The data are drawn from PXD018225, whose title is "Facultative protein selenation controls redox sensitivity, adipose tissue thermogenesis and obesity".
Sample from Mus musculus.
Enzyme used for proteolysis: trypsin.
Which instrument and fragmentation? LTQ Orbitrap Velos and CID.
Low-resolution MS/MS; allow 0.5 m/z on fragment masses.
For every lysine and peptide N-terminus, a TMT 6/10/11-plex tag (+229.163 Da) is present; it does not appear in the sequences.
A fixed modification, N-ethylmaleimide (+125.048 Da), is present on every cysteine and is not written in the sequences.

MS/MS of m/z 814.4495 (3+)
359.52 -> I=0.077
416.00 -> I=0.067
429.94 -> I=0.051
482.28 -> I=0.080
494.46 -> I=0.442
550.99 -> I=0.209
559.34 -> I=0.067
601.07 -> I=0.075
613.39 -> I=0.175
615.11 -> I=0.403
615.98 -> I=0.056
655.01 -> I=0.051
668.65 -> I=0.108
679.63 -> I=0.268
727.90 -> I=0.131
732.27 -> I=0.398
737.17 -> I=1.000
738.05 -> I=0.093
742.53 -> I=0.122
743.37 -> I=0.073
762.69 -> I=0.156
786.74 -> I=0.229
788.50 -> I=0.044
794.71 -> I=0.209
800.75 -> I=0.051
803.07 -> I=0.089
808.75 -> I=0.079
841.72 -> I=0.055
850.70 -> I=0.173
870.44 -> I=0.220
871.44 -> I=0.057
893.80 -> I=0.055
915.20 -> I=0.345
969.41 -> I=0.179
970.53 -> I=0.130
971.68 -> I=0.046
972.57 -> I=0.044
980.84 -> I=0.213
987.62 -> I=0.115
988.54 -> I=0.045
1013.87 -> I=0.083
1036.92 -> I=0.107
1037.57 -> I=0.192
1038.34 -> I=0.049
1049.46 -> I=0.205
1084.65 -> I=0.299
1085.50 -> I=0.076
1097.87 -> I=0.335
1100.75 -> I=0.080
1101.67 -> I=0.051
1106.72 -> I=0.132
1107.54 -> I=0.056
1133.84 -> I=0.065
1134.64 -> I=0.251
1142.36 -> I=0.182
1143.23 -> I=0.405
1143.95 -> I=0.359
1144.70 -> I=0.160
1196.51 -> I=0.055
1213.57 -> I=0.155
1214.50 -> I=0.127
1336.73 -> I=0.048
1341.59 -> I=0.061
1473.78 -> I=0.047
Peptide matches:
1. KASLELQEDVQEMHAVR | almost certain
Modified residues: only the fixed ones; Precursor mass error: +4.8 ppm; Matched intensity: 57%; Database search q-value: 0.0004; Source protein: 5-aminolevulinate synthase, non-specific, mitochondrial (Alas1, Q8VC19); Organism: Mus musculus; Stretches of unproven order: K1-L4, A15-R17
Ion assignments:
737.17 b9^2
494.46 b5^2
615.11 b7^2
915.20 b12^2
1084.65 b15^2 or y9
679.63 b8^2
786.74 b10^2
870.44 y7
980.84 b13^2
550.99 b6^2
1049.46 b14^2
969.41 y8
613.39 y5
850.70 b11^2
1213.57 y10
727.90 y12^2 or b9-18^2
970.53 y8+i
1214.50 y10+i
742.53 y6
987.62 b5
482.28 y4
1100.75 b6
743.37 y6+i
1341.59 y11
871.44 y7+i
1196.51 y10-17
1101.67 b6+i
429.94 b4^2
988.54 b5+i